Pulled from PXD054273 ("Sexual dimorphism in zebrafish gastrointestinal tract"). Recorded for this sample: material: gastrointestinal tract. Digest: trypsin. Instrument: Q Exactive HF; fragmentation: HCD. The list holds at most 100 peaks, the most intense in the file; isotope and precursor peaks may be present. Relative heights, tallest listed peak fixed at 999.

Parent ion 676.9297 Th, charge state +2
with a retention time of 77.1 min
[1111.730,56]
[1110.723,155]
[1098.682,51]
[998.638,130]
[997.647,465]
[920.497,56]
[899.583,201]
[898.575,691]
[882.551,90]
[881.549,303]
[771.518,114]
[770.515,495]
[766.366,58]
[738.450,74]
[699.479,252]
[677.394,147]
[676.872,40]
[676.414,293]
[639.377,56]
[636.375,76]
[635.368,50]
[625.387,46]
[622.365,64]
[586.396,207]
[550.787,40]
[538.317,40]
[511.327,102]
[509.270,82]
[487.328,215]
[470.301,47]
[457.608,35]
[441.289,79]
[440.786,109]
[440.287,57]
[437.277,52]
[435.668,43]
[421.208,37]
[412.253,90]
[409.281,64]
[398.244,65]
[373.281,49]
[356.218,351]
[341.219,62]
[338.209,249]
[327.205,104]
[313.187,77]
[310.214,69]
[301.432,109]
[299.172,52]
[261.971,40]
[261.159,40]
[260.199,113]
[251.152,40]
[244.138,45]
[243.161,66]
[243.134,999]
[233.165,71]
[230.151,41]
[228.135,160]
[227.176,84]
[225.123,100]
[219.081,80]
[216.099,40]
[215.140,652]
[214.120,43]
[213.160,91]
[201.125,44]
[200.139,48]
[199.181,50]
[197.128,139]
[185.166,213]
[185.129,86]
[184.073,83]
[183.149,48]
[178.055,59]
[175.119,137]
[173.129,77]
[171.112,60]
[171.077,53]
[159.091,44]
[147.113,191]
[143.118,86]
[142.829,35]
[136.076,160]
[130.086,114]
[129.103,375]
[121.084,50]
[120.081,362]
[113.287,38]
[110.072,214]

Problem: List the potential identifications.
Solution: ELLVQALVNILK (confidence 0.99)

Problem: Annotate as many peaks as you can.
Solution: y1-H2O (129.103) | y1-NH3 (130.086) | y1 (147.113) | AL internal (185.129) | LV-CO internal (185.166) | LL-CO internal (199.181) | VQ-CO internal (200.139) | LV internal (213.160) | VN internal (214.120) | a2 (215.140) | b2-H2O (225.123) | LL internal (227.176) | VQ internal (228.135) | b2 (243.134) | b2 13C (244.138) | y2 (260.199) | VQA internal (299.172) | QAL internal (313.187) | LVN internal (327.205) | b3-H2O (338.209) | LVQ internal (341.219) | b3 (356.218) | y3 (373.281) | ALVN internal (398.244) | b4-H2O (437.277) | LVNI internal (440.287) | y4-NH3 (470.301) | y4 (487.328) | y5 (586.396) | b6-H2O (636.375) | y6 (699.479) | y7 (770.515) | y7 13C (771.518) | y8-NH3 (881.549) | y8-NH3 13C (882.551) | y8 (898.575) | y8 13C (899.583) | y9 (997.647) | y10 (1110.723) | y10 13C (1111.730)

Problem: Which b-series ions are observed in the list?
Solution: b2 and b3.